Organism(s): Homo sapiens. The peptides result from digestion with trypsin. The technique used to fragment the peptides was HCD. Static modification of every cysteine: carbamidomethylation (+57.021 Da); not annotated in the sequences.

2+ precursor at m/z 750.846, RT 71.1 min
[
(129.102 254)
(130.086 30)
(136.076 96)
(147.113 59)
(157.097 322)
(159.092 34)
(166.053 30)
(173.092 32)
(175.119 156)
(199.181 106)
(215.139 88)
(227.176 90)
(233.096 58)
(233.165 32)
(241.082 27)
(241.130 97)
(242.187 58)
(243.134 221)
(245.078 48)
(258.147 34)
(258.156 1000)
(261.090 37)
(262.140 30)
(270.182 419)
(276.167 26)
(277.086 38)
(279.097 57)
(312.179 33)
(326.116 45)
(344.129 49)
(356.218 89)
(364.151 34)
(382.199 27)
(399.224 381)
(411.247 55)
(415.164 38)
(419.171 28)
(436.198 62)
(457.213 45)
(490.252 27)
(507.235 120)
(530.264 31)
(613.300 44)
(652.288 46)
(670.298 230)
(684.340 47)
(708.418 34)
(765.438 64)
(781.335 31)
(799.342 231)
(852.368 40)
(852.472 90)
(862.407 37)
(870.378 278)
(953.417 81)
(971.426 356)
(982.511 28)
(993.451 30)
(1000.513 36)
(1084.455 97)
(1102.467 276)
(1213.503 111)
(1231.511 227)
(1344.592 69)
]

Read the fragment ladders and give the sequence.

Since the precursor at m/z 750.846 has charge 2+, its neutral mass is 1499.677 Da.

y ladder from the C-terminus, baseline water + proton = 19.018:
y1 175.119: +156.101 = R
y2 276.167: +101.048 = T
y3 436.198: +160.031 = C(+57.02)
y4 507.235: +71.037 = A
y5 670.298: +163.063 = Y
y6 799.342: +129.044 = E
y7 870.378: +71.036 = A
y8 971.426: +101.048 = T
y9 1102.467: +131.041 = M
y10 1231.511: +129.044 = E
y11 1344.592: +113.081 = L/I
What remains between the final y ion and the whole peptide (MH+)? 156.09 = perhaps R, or G + V (order unknown)

b series, N-terminal residue first, counted from a proton (1.007):
b? 157.097: +156.090 = perhaps R, or G + V (order unknown)
b? 270.182: +113.085 = L/I
b? 399.224: +129.042 = E
b? 530.264: +131.040 = M

Together the steps give {156.090}LEMTAEYACTR, with each open stretch written as its mass. I and L are not distinguished.

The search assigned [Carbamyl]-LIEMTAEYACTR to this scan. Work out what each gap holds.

Gap 156.090 -> [Carbamyl]-L (156.090)
Peptide mass: 1499.675 Da (calculated).

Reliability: 0.99
Assigned peaks:
- 129.10: a1
- 136.08: immonium Y
- 157.10: b1
- 173.09: internal TA
- 175.12: y1
- 215.14: internal IE-CO
- 233.10: internal MT
- 242.19: a2
- 243.13: internal IE
- 258.16: y2-H2O
- 261.09: internal EM
- 270.18: b2
- 276.17: y2
- 364.15: internal AEY
- 399.22: b3
- 419.17: y3-NH3
- 436.20: y3
- 507.24: y4
- 530.26: b4
- 613.30: b5-H2O
- 652.29: y5-H2O
- 670.30: y5
- 684.34: b6-H2O
- 781.34: y6-H2O
- 799.34: y6
- 852.37: y7-H2O
- 870.38: y7
- 953.42: y8-H2O
- 971.43: y8
- 1084.46: y9-H2O
- 1102.47: y9
- 1213.50: y10-H2O
- 1231.51: y10
- 1344.59: y11